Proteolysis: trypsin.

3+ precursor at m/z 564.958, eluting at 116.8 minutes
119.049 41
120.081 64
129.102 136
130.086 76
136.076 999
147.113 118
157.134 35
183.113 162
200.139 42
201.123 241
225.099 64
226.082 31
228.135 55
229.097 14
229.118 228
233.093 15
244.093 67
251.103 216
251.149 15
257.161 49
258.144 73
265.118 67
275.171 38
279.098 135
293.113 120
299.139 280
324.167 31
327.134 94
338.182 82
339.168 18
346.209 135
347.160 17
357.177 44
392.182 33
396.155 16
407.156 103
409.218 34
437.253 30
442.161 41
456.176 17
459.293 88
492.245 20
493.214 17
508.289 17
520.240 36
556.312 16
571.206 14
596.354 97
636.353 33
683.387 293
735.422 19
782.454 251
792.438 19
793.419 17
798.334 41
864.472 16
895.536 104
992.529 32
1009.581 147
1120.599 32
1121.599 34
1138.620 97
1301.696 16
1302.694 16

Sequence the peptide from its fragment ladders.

Charge 3+ and m/z 564.958 put the neutral mass of the precursor at 1691.852 Da.

y series, reading in from the C-terminus, initial value water plus a proton (19.018):
y1 147.113: +128.095 = K
y2 275.171: +128.058 = Q
y3 346.209: +71.038 = A
y4 459.293: +113.084 = L/I
y5 596.354: +137.061 = H
y6 683.387: +87.033 = S
y7 782.454: +99.067 = V
y8 895.536: +113.082 = L/I
y9 1009.581: +114.045 = N
y10 1138.620: +129.039 = E
y11 1301.696: +163.076 = Y
How far from the last y ion to MH+? 391.16 = a stretch that the mass alone does not identify

Beginning at a proton (1.007), read the b ions from the N-terminus:
b2 229.118: +228.111 = a gap, perhaps D + L/I, or E + V, or M + P
b3 392.182: +163.064 = Y
b 798.334: +406.152 = a stretch that the mass alone does not identify

Together the steps give (228.111 Da)YYENLVSHLAQK, with each open stretch written as its mass. L = Leu or Ile.

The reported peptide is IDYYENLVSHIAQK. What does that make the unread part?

- ID: calculated 228.111, observed 228.111
Total: 1691.852 Da calculated, 1691.852 Da from the precursor.

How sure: confident, 99%
Peak identities:
| m/z | ion |
|---|---|
| 129.102 | y1-H2O |
| 130.086 | y1-NH3 |
| 136.076 | immonium Y |
| 147.113 | y1 |
| 200.139 | internal NL-CO |
| 201.123 | a2 |
| 225.099 | internal SH |
| 226.082 | internal EN-H2O |
| 228.135 | internal NL |
| 229.118 | b2 |
| 244.093 | internal EN |
| 251.103 | internal DY-CO |
| 251.149 | internal HI |
| 257.161 | y2-H2O |
| 258.144 | y2-NH3 |
| 265.118 | internal YE-CO |
| 275.171 | y2 |
| 279.098 | internal DY |
| 293.113 | internal YE |
| 299.139 | internal YY-CO |
| 324.167 | internal VSH |
| 327.134 | internal YY |
| 338.182 | internal SHI |
| 339.168 | internal ENL-H2O |
| 346.209 | y3 |
| 357.177 | internal ENL |
| 392.182 | b3 |
| 407.156 | internal YEN |
| 409.218 | internal SHIA |
| 437.253 | internal LVSH |
| 442.161 | internal DYY |
| 456.176 | internal YYE |
| 459.293 | y4 |
| 520.240 | internal YENL |
| 571.206 | internal DYYE |
| 596.354 | y5 |
| 683.387 | y6 |
| 782.454 | y7 |
| 798.334 | b6 |
| 895.536 | y8 |
| 1009.581 | y9 |
| 1121.599 | y10-NH3 |
| 1138.620 | y10 |
| 1301.696 | y11 |
| 1302.694 | y11 iso1 |